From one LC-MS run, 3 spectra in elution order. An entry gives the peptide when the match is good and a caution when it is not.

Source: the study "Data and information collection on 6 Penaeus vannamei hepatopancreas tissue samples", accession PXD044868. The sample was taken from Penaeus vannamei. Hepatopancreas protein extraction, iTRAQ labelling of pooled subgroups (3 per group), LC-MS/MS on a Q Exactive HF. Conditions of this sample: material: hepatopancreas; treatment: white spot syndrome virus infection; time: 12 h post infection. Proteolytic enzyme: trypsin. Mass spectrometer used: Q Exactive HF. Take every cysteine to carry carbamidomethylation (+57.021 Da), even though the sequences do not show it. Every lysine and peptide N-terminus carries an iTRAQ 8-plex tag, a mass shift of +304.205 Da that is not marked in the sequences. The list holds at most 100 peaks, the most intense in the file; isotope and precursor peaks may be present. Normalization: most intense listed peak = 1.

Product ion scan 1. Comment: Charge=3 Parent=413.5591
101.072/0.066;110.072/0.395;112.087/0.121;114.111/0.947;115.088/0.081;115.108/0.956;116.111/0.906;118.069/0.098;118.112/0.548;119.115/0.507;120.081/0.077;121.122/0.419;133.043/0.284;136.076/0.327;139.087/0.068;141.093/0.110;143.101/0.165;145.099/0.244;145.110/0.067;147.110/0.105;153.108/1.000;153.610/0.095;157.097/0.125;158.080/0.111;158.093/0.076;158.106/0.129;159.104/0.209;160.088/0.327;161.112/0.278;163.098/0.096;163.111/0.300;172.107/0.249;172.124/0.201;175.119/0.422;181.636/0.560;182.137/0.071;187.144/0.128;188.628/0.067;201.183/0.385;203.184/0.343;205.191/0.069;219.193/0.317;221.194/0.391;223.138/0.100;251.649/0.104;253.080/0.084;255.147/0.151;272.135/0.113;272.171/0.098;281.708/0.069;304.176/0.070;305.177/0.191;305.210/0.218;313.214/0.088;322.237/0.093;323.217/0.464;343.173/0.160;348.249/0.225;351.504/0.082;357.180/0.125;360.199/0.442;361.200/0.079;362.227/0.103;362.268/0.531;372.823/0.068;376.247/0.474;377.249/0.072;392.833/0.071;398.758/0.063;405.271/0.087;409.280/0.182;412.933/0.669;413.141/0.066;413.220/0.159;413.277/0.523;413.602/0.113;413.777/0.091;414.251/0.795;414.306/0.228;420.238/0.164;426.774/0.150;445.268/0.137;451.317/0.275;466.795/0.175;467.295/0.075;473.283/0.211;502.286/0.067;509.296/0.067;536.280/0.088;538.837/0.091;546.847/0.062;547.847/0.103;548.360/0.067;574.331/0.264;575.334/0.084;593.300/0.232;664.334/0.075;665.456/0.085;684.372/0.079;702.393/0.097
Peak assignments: 175.119 = y1, 360.199 = y3, 473.283 = y4, 574.331 = y5, 702.393 = y7, 376.247 = b1, 536.280 = b2, 593.300 = b3, 664.334 = b4, 158.093 = y1-NH3, 272.135 = y2-NH3, 343.173 = y3-NH3, 684.372 = y7-H2O, 348.249 = a1, 112.087 = imm R-NH3, 133.043 = imm C(cam), 305.210 = cleaved tag, 114.111 = reporter, 115.108 = reporter, 116.111 = reporter, 118.112 = reporter, 119.115 = reporter, 121.122 = reporter, 361.200 = y3 isotope, 377.249 = b1 isotope, 575.334 = y5 isotope
Leading candidate: ACGATIANR with an M+1 precursor
Estimated confidence: 99%
PTMs: only the fixed ones | Backbone bonds with an ion: 7 of 8 | From protein: T-complex protein 1 subunit gamma (C7M84_004987, A0A3R7MH58) | Residues: 328-336 | Stretches of unproven order: A7-N8

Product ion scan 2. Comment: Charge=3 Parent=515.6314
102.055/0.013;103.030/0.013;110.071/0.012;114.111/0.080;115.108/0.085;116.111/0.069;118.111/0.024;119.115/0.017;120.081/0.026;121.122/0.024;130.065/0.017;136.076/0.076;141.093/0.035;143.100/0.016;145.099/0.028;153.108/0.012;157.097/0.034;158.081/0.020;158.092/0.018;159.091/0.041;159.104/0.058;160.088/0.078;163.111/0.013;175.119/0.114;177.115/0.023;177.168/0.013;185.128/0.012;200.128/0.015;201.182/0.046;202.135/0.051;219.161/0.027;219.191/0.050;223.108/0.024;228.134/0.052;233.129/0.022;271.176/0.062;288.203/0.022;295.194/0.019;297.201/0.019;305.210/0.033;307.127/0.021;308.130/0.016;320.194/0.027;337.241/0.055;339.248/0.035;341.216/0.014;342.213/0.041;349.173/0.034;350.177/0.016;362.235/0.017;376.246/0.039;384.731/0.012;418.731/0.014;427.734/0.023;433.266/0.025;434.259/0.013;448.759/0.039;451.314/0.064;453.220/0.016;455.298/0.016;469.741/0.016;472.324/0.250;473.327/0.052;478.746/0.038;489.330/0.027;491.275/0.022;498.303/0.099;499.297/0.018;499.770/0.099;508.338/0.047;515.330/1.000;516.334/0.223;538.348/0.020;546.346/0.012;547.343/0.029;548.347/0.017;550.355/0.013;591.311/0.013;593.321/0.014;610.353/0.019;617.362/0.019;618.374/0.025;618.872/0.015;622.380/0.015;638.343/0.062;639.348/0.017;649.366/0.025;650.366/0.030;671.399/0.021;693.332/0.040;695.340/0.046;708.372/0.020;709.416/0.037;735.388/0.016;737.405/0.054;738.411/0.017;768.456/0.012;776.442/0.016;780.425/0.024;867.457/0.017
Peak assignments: 451.314 = y1, 508.338 = y2, 671.399 = y3, 768.456 = y4, 384.731 = y4++, 376.246 = b1, 489.330 = b2, 618.374 = b3, 776.442 = b5, 102.055 = imm E, 136.076 = imm Y, 305.210 = cleaved tag, 114.111 = reporter, 115.108 = reporter, 116.111 = reporter, 118.111 = reporter, 119.115 = reporter, 121.122 = reporter
Leading candidate: ALETGPYGK with an M+1 precursor
Estimated confidence: 80%

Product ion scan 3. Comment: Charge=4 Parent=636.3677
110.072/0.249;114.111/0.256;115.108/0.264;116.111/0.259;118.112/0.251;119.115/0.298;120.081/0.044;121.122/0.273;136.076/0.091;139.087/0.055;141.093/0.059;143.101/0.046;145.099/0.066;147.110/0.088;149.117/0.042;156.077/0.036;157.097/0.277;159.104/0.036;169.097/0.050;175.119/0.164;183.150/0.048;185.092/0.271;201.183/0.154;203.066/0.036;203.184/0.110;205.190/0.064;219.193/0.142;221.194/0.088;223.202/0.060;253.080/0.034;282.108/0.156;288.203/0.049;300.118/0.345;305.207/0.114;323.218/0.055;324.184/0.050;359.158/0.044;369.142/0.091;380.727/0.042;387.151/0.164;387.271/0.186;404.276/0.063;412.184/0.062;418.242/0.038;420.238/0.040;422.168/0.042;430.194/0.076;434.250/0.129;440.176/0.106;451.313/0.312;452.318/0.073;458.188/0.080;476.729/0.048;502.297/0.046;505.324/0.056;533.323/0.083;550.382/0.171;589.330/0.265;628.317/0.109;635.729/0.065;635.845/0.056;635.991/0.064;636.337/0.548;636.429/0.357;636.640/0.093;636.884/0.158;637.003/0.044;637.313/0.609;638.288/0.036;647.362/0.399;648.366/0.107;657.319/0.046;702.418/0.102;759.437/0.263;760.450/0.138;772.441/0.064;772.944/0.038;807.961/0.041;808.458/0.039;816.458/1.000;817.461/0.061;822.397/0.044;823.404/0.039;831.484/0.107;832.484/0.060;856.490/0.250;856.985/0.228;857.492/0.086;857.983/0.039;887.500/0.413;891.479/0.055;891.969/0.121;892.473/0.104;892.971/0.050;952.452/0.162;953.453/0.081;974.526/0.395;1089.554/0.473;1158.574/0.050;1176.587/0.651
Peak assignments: 451.313 = y1, 550.382 = y2, 772.441 = y12++, 807.961 = y13++, 856.490 = y14++, 434.250 = b1, 533.323 = b2, 647.362 = b3, 760.450 = b4, 831.484 = b5, 891.969 = b15++, 505.324 = a2, 114.111 = reporter, 115.108 = reporter, 116.111 = reporter, 118.112 = reporter, 119.115 = reporter, 121.122 = reporter, 452.318 = y1 isotope, 648.366 = b3 isotope, 772.944 = y12++ isotope, 808.458 = y13++ isotope, 832.484 = b5 isotope, 856.985 = y14++ isotope, 857.492 = y14++ 2nd isotope, 892.473 = b15++ isotope, 892.971 = b15++ 2nd isotope
Leading candidate: EVNLAPAGAERPSADPIVK
Estimated confidence: 99%
PTMs: only the fixed ones | Backbone bonds with an ion: 10 of 18 | From protein: Xanthine dehydrogenase (C7M84_013571, A0A3R7NW33) | Residues: 893-911 | Stretches of unproven order: G8-D15, P16-I17